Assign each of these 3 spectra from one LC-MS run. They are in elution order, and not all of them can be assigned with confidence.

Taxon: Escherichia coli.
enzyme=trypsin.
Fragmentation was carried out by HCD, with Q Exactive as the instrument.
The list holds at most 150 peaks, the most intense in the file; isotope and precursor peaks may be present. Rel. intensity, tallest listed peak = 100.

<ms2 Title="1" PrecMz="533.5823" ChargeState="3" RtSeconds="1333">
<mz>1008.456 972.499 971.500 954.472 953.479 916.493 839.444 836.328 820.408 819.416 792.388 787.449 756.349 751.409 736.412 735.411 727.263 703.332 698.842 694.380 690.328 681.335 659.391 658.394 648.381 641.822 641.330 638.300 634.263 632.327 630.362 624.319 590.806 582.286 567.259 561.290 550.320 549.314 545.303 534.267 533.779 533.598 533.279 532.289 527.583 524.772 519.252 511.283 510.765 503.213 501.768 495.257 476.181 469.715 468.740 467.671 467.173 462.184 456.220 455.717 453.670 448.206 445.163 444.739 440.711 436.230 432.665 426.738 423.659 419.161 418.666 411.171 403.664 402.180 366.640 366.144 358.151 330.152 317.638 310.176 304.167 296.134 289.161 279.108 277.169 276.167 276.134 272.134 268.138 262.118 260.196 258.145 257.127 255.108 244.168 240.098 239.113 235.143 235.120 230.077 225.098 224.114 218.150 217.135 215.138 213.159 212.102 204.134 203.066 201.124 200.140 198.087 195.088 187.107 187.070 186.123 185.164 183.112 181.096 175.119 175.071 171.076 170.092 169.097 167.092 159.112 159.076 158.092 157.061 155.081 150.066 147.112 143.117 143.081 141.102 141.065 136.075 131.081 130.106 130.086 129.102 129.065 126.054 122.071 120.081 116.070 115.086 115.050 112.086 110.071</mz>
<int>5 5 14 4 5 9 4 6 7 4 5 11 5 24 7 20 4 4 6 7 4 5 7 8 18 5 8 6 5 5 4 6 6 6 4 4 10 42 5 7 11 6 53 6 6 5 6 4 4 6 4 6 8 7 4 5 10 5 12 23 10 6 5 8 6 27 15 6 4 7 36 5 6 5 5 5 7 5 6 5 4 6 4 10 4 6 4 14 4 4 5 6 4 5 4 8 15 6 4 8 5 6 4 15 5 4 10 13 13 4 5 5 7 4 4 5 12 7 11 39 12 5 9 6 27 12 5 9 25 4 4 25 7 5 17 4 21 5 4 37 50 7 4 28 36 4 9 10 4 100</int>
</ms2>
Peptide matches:
* SDDTHNH(+57.02)SVLFNR - 0.40
* SDDTH(+57.02)NHSVLFNR - 0.35
* another sequence or form - 0.25
Measured neutral mass: 1597.725 Da
Fragment matches (first sequence): 175.119 y1+ | 289.161 y2+ | 436.230 y3+ | 549.314 y4+ | 648.381 y5+ | 735.411 y6+ | 590.806 y9++ | 641.330 y10++ | 698.842 y11++ | 756.349 y12++ | 203.066 b2+ | 432.665 b7++ | 476.181 b8++ | 158.092 y1-NH3+ | 272.134 y2-NH3+ | 582.286 y9-NH3++ | 690.328 y11-NH3++ | 423.659 b7-H2O++ | 467.173 b8-H2O++ | 175.071 a2+ | 527.583 precursor-H2O+++ | 110.071 imm. H | 112.086 imm. R-NH3 | 120.081 imm. F | 467.671 b8-H2O++ isotope | 550.320 y4+ isotope | 736.412 y6+ isotope

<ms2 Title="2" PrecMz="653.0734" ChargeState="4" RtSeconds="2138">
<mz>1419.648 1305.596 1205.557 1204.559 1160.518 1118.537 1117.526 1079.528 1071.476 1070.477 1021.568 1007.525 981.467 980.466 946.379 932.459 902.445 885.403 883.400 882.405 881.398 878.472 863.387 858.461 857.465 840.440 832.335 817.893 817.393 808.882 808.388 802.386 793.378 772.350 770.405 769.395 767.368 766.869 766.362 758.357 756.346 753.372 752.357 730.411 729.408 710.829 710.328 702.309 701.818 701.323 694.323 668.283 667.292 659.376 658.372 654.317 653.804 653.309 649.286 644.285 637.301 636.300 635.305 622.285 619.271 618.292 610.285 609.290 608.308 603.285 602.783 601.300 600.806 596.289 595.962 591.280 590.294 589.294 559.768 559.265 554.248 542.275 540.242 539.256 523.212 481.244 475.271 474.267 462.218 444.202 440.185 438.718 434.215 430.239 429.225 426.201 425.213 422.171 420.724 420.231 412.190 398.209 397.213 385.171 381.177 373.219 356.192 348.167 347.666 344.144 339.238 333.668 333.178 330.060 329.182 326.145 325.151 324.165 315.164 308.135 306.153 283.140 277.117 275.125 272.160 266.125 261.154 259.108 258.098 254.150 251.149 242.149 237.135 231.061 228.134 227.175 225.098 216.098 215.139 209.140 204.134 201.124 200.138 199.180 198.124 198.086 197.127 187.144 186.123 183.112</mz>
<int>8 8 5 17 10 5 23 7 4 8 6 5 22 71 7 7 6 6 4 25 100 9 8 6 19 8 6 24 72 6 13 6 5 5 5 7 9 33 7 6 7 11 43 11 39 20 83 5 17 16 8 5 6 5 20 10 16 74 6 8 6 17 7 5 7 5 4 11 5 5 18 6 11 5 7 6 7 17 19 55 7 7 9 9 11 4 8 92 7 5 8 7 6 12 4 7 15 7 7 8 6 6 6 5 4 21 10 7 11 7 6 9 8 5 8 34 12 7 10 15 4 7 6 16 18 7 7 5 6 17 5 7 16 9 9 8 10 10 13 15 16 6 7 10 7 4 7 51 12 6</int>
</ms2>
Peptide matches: not identified
Measured neutral mass: 2608.264 Da

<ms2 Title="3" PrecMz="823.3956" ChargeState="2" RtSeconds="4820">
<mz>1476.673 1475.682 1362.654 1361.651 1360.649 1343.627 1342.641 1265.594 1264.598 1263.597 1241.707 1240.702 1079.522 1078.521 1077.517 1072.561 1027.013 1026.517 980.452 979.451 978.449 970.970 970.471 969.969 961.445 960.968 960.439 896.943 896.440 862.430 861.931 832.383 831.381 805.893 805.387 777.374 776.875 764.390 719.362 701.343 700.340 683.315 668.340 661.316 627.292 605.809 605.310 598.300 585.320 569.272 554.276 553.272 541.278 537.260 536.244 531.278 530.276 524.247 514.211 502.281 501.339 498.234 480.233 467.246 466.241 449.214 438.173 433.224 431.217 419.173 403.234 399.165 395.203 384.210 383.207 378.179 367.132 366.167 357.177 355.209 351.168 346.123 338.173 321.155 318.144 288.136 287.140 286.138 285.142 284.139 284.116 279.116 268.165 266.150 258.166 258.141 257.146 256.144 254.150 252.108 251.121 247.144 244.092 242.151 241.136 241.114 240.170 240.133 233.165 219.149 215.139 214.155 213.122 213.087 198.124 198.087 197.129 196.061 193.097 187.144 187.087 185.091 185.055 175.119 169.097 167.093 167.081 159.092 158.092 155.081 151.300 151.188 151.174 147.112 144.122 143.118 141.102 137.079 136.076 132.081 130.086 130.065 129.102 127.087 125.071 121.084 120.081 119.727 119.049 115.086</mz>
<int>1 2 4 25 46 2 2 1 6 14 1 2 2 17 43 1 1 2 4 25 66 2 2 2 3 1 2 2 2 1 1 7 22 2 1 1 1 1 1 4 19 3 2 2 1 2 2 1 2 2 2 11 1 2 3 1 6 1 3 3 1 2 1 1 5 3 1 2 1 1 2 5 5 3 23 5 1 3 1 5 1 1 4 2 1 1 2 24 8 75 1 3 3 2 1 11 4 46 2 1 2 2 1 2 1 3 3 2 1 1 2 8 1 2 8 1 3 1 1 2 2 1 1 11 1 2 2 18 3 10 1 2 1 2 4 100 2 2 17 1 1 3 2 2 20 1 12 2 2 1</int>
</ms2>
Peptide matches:
* (+57.02)-LDPWVFMFSAGYR - 0.85
* another sequence or form - 0.15
Precursor mass error: +0.5 ppm | Bonds covered: 11 of 12 | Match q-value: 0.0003 | Taxon: Escherichia coli | Measured neutral mass: 1644.777 Da
Fragment matches: 175.119 y1+ | 395.203 y3+ | 466.241 y4+ | 553.272 y5+ | 700.340 y6+ | 831.381 y7+ | 978.449 y8+ | 1077.517 y9+ | 1263.597 y10+ | 1360.649 y11+ | 1475.682 y12+ | 286.138 b2+ | 569.272 b4+ | 668.340 b5+ | 158.092 y1-NH3+ | 321.155 y2-NH3+ | 378.179 y3-NH3+ | 449.214 y4-NH3+ | 536.244 y5-NH3+ | 683.315 y6-NH3+ | 960.439 y8-H2O+ | 1342.641 y11-H2O+ | 1343.627 y11-NH3+ | 143.118 a1+ | 541.278 a4+ | 185.091 int. DP-CO | 213.087 int. DP | 219.149 int. VF-CO | 247.144 int. VF | 251.121 int. FM-CO | 256.144 int. PW-CO | 279.116 int. FM | 284.139 int. PW | 383.207 int. PWV | 399.165 int. DPW | 433.224 int. WVF | 498.234 int. DPWV | 530.276 int. PWVF | 661.316 int. PWVFM | 120.081 imm. F | 136.076 imm. Y | 159.092 imm. W | 121.084 imm. F isotope | 137.079 imm. Y isotope | 144.122 a1+ isotope | 257.146 int. PW-CO isotope | 285.142 int. PW isotope | 287.140 b2+ isotope | 384.210 int. PWV isotope | 467.246 y4+ isotope | 531.278 int. PWVF isotope | 554.276 y5+ isotope | 701.343 y6+ isotope | 832.383 y7+ isotope | 979.451 y8+ isotope | 980.452 y8+ 2nd isotope | 1078.521 y9+ isotope | 1079.522 y9+ 2nd isotope | 1264.598 y10+ isotope | 1265.594 y10+ 2nd isotope | 1361.651 y11+ isotope | 1362.654 y11+ 2nd isotope | 1476.673 y12+ isotope